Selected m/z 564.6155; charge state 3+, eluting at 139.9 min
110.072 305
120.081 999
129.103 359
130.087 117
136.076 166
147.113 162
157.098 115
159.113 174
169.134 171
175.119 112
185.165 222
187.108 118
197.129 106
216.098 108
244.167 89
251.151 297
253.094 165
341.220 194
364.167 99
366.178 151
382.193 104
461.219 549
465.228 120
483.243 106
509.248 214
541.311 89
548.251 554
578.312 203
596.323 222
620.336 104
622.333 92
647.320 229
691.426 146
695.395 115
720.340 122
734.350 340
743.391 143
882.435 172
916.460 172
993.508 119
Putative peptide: LHMTIFSQSVSPC(cam)GK
Certainty: 99%
Mods: carbamidomethylation on C13
Chemical formula: C73H118N20O22S2
Calculated mass: 1690.8171 Da
Share of listed intensity explained: 63%
Bonds covered: 11 of 14
Source protein: THO complex subunit 6 (THOC6, Q86W42)
Location: 23-37
Observed mass: 1690.825 Da
What each peak is: 120.081 [imm(F)], 548.251 [y(5)], 461.219 [y(4)], 129.103 [y(1)-H2O], 734.350 [y(7)], 110.072 [imm(H)], 251.151 [b(2)], 647.320 [y(6)], 596.323 [b(5)], 578.312 [b(5)-H2O], 147.113 [y(1)], 743.391 [b(6)], 465.228 [b(4)-H2O], 187.108 [y(2)-NH3], 130.087 [y(1)-NH3], 216.098 [int(SQ)], 483.243 [b(4)], 382.193 [b(3)], 364.167 [y(3)]

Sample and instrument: This sample is of Homo sapiens origin. The sample: strain: HEK293T; material: cells; method: Q Exactive, data-dependent MS/MS. Enzymatic digestion was performed using trypsin. Fragmentation | HCD.